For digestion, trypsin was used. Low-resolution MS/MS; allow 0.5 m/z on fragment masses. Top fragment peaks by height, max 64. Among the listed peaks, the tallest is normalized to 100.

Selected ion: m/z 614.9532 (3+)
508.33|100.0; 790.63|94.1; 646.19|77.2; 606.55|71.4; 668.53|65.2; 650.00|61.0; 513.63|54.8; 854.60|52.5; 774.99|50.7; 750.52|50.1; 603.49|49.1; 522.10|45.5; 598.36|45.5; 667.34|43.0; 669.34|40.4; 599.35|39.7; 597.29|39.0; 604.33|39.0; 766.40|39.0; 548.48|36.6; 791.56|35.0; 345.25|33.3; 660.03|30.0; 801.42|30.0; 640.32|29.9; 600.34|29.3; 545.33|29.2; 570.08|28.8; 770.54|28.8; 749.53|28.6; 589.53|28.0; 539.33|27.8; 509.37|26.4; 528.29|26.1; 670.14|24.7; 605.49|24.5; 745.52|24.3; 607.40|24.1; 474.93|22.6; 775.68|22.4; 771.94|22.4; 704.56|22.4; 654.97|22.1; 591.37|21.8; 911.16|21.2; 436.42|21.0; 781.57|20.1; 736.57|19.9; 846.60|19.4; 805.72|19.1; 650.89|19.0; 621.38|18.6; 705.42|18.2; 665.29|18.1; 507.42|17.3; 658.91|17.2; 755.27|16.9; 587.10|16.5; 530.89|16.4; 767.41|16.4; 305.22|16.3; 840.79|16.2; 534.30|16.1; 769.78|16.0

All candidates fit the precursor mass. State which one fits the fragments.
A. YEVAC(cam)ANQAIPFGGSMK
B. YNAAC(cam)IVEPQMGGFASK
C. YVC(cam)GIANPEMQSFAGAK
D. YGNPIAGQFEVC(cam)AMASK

Choice D (YGNPIAGQFEVC(cam)AMASK). The number of matched b and y ions is 2 for A, 3 for B, 2 for C and 11 for D.

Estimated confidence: secure, 99%
Assignments:
305.22  y3
436.42  y4
474.93  b9 2+
507.42  y5
522.10  y9 2+
528.29  b5-NH3
539.33  b10 2+
545.33  b5
650.00  y12 2+
667.34  y6
704.56  b13 2+
755.27  y14 2+
766.40  y7
767.41  y7 isotope
769.78  b14 2+
801.42  b8
805.72  b15 2+